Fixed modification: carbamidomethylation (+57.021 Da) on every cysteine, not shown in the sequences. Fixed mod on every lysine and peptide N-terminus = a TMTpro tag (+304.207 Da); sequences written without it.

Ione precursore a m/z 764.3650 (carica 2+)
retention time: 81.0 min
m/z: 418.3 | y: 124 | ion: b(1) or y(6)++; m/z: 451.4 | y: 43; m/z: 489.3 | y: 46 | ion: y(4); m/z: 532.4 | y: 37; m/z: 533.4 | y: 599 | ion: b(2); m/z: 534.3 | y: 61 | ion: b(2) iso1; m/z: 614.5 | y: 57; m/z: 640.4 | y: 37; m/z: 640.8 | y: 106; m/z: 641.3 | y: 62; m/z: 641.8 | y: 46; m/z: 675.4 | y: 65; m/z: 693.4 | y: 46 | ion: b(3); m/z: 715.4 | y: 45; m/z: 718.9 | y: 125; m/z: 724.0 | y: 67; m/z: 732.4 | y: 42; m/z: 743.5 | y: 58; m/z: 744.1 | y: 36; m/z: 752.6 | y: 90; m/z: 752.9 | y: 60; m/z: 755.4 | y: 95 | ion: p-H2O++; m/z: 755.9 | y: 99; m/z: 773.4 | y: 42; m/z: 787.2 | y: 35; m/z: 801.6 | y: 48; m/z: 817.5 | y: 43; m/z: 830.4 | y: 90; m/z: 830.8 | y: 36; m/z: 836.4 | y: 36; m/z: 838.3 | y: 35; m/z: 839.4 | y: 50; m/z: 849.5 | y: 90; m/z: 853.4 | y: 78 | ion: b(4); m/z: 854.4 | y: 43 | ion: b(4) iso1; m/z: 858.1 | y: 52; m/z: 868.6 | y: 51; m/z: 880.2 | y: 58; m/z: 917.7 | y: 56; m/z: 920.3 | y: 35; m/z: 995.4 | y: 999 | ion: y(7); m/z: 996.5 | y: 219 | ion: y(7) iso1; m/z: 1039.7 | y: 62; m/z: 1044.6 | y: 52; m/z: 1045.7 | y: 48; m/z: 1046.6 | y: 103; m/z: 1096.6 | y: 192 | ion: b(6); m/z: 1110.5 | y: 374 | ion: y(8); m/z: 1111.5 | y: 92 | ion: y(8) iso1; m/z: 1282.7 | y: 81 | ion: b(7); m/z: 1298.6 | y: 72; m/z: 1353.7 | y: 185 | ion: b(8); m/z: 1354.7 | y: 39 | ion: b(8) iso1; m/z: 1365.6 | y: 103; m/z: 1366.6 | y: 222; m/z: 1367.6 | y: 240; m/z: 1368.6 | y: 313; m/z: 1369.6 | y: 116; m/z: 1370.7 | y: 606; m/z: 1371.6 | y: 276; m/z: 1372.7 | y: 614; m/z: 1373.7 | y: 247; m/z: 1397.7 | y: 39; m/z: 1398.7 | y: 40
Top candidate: IDCCWGWAR (almost certain, 99%)
Modifications: only the fixed ones
Formula: C61[13C]7H99N17[15N]2O17S2
Precursor mass error: +4.7 ppm
Cleavages seen: 8 of 8
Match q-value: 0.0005
Neutral mass: 1526.715 Da
Residues whose order the peaks leave open: none

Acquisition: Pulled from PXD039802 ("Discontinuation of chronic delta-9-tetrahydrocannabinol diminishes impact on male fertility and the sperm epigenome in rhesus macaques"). The specimen is from Macaca mulatta. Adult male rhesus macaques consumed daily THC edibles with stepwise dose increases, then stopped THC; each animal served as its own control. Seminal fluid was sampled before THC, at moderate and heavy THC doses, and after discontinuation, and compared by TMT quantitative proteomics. Recorded for this sample: run type: fraction series; material: seminal fluid; mixed conditions: pre-THC, moderate THC, heavy THC and post-discontinuation samples plus pooled reference. enzyme=trypsin. What were the spectra measured on? Orbitrap Fusion. Low-resolution MS/MS; allow 0.5 m/z on fragment masses.